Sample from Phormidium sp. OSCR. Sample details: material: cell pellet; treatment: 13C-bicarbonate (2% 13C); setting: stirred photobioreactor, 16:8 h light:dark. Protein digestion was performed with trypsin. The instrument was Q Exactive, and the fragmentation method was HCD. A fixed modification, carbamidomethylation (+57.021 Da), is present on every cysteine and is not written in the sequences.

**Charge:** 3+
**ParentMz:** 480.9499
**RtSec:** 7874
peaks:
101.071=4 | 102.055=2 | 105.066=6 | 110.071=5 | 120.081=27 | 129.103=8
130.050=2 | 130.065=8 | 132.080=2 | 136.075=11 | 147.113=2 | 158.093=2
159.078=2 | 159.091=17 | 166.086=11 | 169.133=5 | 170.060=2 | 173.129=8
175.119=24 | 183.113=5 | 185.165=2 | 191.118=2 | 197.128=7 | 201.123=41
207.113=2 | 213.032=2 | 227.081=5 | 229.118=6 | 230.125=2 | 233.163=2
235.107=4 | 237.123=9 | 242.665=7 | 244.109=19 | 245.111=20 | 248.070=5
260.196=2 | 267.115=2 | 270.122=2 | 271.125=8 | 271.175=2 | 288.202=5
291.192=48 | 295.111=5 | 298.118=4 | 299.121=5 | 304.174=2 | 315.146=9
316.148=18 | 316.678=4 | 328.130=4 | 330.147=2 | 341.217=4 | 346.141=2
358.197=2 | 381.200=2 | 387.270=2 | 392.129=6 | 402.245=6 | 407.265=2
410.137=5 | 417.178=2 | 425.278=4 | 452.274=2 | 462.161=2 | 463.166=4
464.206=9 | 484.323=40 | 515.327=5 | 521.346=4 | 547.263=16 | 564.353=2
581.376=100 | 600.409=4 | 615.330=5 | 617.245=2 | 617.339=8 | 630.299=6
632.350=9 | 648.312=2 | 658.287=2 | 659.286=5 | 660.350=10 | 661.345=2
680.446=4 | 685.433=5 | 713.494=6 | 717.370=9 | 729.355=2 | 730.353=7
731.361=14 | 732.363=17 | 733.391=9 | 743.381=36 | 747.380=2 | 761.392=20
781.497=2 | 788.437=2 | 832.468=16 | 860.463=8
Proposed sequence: FRDAGITVPPVLR 99%
Modifications: none
Molecular formula: C66H109N19O17
Theoretical neutral mass: 1439.8249 Da
Precursor mass error: +2.1 ppm
Cleavages seen: 9 of 12
Measured neutral mass: 1439.828 Da
Fragment ions: {"imm(F)": 120.08, "y1-NH3": 158.09, "internal VP-CO": 169.13, "internal TV-CO": 173.13, "y1": 175.12, "internal TV-H2O": 183.11, "internal VP": 197.13, "internal TV": 201.12, "y4^2+": 242.67, "y2-NH3": 271.18, "y2": 288.20, "y5^2+": 291.19, "b2": 304.17, "b7^2+": 381.20, "y3": 387.27, "internal PPVL": 407.27, "y4": 484.32, "b5": 547.26, "y5-NH3": 564.35, "y5": 581.38, "a6": 632.35, "b6": 660.35, "y6": 680.45, "b7-H2O": 743.38, "b7": 761.39, "y7": 781.50, "a8": 832.47, "b8": 860.46}